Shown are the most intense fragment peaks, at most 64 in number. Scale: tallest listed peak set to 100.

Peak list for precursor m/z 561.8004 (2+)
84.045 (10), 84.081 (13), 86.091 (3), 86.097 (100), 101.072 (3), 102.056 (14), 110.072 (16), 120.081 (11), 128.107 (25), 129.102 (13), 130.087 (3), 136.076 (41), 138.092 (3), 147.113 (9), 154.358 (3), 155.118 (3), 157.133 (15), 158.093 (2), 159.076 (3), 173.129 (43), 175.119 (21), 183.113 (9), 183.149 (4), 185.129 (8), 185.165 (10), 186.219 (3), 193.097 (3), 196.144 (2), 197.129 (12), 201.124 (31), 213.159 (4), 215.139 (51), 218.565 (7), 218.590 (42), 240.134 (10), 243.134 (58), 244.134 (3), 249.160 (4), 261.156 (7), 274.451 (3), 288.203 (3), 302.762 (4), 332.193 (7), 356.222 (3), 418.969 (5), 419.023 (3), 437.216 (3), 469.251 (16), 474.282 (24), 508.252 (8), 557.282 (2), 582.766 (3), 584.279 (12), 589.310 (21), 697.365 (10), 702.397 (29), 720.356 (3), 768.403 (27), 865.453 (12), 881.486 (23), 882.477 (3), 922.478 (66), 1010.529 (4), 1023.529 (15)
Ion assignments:
175.12  y1 +R
288.20  y2 +I
474.28  y3 +W
589.31  y4 +D
702.40  y5 +L
865.45  y6 +Y
922.48  y7 +G
1023.53  y8 +T
201.12  b2 +VT
158.09  y1-NH3
183.11  b2-H2O
240.13  b3-H2O
173.13  a2
159.08  int. TG
86.10  Imm-L/I
136.08  Imm-Y
Rank 1: VTGYLDWIR [99%]
Chemical formula: C53H79N13O14; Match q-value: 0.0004; Measured neutral mass: 1121.586 Da

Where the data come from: In terms of species, the sample is from Drosophila melanogaster. Experimental condition: material: flight muscle. The protease used was trypsin. The mass spectrometer used was Q Exactive HF, with HCD as the fragmentation method.